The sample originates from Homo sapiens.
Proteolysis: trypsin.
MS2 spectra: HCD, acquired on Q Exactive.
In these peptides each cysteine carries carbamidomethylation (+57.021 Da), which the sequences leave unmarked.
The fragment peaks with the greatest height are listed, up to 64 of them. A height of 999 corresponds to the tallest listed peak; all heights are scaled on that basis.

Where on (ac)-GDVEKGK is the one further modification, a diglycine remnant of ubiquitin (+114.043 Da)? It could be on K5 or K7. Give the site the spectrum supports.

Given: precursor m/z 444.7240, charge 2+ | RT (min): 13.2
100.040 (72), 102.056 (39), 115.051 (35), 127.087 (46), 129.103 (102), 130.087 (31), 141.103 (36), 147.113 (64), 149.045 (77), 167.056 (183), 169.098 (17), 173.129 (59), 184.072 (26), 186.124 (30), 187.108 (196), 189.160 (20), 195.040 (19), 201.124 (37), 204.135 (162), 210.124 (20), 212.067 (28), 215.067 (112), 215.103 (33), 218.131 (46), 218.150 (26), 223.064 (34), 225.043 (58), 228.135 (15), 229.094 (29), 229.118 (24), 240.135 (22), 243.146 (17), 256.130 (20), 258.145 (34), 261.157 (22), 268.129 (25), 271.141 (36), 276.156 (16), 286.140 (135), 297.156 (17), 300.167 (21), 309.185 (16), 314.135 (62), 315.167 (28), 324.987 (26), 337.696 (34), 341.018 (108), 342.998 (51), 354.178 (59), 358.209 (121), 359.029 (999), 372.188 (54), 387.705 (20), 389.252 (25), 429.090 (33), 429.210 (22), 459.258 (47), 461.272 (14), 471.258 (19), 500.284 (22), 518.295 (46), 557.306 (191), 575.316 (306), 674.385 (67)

The peptide is (ac)-GDVEK(gg)GK; the site is K5. Ion evidence (y1 at 147.113 and y2 at 204.135) fits K5, not K7.

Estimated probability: 0.95
Peaks accounted for:
100.040,b1
102.056,immonium E
129.103,y1-H2O
130.087,y1-NH3
147.113,y1
186.124,y2-H2O
187.108,y2-NH3
204.135,y2
215.067,b2
286.140,a3
314.135,b3
337.696,y5++
429.210,internal-EK(gg)G
471.258,internal-VEK(gg)
557.306,y4-H2O
575.316,y4
674.385,y5